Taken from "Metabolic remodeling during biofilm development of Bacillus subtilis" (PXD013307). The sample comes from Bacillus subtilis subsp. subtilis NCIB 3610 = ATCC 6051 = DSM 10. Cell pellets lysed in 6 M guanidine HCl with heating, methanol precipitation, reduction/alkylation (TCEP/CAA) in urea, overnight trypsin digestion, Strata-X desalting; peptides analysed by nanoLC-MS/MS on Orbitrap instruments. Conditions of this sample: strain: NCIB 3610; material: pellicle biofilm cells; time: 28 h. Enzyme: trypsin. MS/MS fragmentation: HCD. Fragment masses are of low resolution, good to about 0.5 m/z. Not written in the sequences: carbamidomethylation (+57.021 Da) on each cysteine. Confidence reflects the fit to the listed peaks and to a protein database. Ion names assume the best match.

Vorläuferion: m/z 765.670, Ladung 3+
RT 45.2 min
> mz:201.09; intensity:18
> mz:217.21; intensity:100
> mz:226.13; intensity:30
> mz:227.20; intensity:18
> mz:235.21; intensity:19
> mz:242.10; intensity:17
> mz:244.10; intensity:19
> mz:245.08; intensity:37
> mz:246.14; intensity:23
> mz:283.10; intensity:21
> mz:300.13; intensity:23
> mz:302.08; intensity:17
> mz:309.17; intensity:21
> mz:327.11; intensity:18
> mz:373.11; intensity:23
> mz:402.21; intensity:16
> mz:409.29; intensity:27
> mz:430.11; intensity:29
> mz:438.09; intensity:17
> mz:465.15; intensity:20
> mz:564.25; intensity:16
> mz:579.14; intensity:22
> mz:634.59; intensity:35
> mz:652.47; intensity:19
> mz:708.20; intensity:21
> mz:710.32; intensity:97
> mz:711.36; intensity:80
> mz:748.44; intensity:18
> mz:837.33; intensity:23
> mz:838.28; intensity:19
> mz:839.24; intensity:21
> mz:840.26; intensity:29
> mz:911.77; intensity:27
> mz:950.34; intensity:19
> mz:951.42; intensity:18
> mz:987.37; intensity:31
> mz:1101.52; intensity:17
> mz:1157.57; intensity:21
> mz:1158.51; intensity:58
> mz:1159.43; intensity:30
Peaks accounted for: y4 (579.14), y5 (708.20), y6 (837.33), y7 (950.34), y14++ (911.77), b2 (244.10), y2-H2O (242.10), b3-H2O (327.11)
Sequence: ENTEDDSYDEFLEEYRLK
Match probability: 0.90
Mods: none
Monoisotopic mass: 2293.9863 Da
Cleavages seen: 6 of 17
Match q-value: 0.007
Source protein: Chaperone protein HtpG (htpG, P46208)
Precursor neutral mass: 2293.988 Da
Order not fixed by the main ion series: E1-N2, T3-E4, D5-F11, Y15-K18